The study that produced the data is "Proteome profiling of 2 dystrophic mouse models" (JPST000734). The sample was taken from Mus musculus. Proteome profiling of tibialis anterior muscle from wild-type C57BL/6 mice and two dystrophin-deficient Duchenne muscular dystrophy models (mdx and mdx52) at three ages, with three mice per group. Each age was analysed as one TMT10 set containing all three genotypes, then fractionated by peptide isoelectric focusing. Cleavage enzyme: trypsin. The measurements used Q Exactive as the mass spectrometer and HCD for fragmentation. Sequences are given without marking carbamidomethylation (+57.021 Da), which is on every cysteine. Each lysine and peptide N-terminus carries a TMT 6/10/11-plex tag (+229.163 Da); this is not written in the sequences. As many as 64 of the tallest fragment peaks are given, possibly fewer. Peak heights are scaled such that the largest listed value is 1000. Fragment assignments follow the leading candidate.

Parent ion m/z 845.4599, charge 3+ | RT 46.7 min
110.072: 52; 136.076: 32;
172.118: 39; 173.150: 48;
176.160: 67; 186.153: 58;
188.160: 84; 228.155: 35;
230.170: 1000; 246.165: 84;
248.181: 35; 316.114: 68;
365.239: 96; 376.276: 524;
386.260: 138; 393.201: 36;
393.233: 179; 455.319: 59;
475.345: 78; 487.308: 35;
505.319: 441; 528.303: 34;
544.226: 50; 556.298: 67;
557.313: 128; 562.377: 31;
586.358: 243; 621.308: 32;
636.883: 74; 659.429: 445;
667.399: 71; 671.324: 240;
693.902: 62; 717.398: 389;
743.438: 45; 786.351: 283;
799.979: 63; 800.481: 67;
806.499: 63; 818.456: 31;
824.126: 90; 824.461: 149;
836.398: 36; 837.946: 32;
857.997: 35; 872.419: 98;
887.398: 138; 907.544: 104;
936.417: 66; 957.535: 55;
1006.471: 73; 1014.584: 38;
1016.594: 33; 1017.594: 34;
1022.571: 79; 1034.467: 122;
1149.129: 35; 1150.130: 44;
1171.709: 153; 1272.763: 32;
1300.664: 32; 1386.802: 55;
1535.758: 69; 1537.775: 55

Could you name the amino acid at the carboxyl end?
Residue: lysine (K).

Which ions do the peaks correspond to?
376.276 y1+ +K, 505.319 y2+ +E, 717.398 y4+ +PD, 1171.709 y6+ +PK, 586.358 y6++, 1272.763 y7+ +T, 636.883 y7++, 1386.802 y8+ +N, 693.902 y8++, 743.438 y9++ +V, 799.979 y10++ +I, 957.535 y13++ +AED, 393.201 b1+ +M[+31.9898], 621.308 b3+ +LD, 936.417 b6+ +AED, 487.308 y2-H2O+, 316.114 internal-DAE, 667.399 internal-PKPD, 230.170 whole tag, 800.481 y10++ isotope

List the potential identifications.
M[+31.9898]LDAEDIVNTPKPDEK
Conf.: probable

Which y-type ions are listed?
y1, y2, y4, y6, y7, y8, y9, y10 and y13.

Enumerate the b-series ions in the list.
b1, b3 and b6.

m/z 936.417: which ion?
The signal at m/z 936.417 corresponds to b6+, namely the first 6 residues (MLDAED), charge 1+.